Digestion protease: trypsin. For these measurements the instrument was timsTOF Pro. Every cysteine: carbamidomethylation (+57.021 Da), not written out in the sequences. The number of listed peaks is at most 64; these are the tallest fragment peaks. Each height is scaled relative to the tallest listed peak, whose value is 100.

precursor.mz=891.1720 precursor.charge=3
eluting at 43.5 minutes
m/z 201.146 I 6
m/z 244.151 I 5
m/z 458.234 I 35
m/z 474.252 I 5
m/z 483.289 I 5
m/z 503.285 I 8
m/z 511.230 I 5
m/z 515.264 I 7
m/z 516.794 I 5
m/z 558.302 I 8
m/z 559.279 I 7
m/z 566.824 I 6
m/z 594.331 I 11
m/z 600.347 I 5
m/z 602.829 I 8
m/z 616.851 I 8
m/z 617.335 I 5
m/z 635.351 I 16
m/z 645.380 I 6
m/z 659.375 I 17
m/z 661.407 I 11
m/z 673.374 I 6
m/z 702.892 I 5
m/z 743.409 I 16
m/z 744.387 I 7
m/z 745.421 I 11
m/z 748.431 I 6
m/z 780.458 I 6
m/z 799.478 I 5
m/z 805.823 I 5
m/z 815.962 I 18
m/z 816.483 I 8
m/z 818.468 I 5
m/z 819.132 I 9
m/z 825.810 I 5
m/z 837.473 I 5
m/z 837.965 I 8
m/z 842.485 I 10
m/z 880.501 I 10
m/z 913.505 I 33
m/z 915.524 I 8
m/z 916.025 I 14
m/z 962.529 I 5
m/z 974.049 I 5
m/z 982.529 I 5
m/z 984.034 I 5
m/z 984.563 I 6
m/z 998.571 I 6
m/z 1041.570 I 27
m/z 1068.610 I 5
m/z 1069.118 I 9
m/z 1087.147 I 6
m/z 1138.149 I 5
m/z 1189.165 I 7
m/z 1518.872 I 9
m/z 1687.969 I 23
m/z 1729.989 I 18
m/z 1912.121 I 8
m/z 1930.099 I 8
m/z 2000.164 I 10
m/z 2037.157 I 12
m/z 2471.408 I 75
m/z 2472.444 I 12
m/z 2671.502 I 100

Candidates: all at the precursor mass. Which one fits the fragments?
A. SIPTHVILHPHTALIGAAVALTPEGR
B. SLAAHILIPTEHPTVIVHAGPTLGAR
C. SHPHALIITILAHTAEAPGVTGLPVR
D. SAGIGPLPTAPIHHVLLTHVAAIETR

A: SIPTHVILHPHTALIGAAVALTPEGR. The matched b and y ions number 21 for A, 2 for B, 1 for C and 1 for D.

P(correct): 0.99
Fragment annotation: y4 (458.23), y5 (559.28), b11 2+ (616.85), b6-H2O (617.34), b6 (635.35), int PTHVIL (661.41), b13 2+ (702.89), y7 (743.41), b7 (748.43), b15 2+ (815.96), y17 2+ (837.47), y8 (842.49), y9 (913.51), b18 2+ (915.52), b18 2+ isotope (916.03), y19 2+ (962.53), y10 (984.56), b9 (998.57), y11 (1041.57), y21 2+ (1068.61), y21 2+ isotope (1069.12), b16 (1687.97), b20 (2000.16), y20 (2037.16), y24 (2471.41), precursor (2671.50)